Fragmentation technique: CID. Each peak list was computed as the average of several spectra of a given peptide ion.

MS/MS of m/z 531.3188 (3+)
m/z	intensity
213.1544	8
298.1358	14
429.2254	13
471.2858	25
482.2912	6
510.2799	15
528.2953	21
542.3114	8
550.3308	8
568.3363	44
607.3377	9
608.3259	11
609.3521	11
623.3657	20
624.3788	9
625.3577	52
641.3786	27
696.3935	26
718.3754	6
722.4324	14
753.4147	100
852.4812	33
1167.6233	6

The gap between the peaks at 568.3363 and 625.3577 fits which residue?
The step is 57.0214; glycine (G) has residue mass 57.0215 and matches it.

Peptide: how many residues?
16 residues in total.

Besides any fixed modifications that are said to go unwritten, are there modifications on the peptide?
No modifications to list.

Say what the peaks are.
753.4147,y8
625.3577,y6
568.3363,y5
852.4812,y9
641.3786,b6
696.3935,y7
471.2858,y4
623.3657,b6-H2O
722.4324,b7-H2O
429.2254,int(IVDT)
608.3259,y6-NH3
624.3788,b6-H2O 13C
213.1544,b2
1167.6233,y12

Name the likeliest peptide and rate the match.
- VIIVDTVVGAGPPNLK [secure]

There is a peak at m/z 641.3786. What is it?
m/z 641.3786: b6, the first 6 residues (VIIVDT), charge 1+.